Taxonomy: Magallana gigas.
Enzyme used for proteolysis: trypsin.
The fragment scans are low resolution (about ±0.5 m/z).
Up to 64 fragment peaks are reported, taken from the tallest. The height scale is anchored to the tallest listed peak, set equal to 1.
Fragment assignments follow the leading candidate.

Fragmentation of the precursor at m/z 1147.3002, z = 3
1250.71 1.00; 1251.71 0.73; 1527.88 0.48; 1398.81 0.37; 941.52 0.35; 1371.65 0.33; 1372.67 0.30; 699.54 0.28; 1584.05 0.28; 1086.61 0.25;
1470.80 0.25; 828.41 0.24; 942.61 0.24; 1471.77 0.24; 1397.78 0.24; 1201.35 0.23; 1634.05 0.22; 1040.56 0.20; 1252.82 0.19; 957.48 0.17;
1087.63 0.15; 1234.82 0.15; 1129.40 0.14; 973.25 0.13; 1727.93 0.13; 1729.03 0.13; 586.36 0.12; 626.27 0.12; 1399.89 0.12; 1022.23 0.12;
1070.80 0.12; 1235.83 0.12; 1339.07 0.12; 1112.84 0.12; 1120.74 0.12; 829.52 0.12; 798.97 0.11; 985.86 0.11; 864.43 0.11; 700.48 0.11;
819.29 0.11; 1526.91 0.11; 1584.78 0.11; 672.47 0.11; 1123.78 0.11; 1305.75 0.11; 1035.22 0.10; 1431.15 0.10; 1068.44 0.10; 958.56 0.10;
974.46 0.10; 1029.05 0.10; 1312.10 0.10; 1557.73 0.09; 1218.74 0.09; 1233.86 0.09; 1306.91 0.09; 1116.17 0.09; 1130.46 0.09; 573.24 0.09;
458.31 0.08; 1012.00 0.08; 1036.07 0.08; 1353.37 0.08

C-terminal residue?
Arginine, written R.

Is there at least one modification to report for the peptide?
None.

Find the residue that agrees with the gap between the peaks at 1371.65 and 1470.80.
A difference of 99.15 is observed; it matches valine (V), residue mass 99.07.

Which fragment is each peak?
[(458.31, "y4"), (586.36, "y5"), (828.41, "y7"), (941.52, "y8"), (1040.56, "y9"), (1250.71, "y11"), (1397.78, "y12"), (1526.91, "y13"), (1035.22, "y19(2+)"), (1371.65, "b13"), (1470.80, "b14"), (1557.73, "b15"), (1727.93, "b17"), (864.43, "b17(2+)"), (957.48, "b19(2+)"), (1022.23, "b20(2+)"), (1584.05, "b30(2+)"), (1068.44, "b10-18"), (798.97, "b16-18(2+)"), (699.54, "y12(2+) or y6"), (1086.61, "b10 or b21-18(2+)"), (829.52, "y7 M+1"), (942.61, "y8 M+1"), (1251.71, "y11 M+1"), (1372.67, "b13 M+1"), (1471.77, "b14 M+1"), (1729.03, "b17 M+1")]

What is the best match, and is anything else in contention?
* VVVDGFDQIIDGIVSGIDAEFPIVIELQAIVR - 0.99

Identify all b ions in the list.
b13, b14, b15, b17, b19, b20 and b30.

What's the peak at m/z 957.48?
m/z 957.48 represents b19(2+), namely the first 19 residues (VVVDGFDQIIDGIVSGIDA), charge 2+.

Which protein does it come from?
Amine oxidase domain-containing protein (A0A8W8NMS1), residues 217 to 248; number of other genes with the same peptide: 2.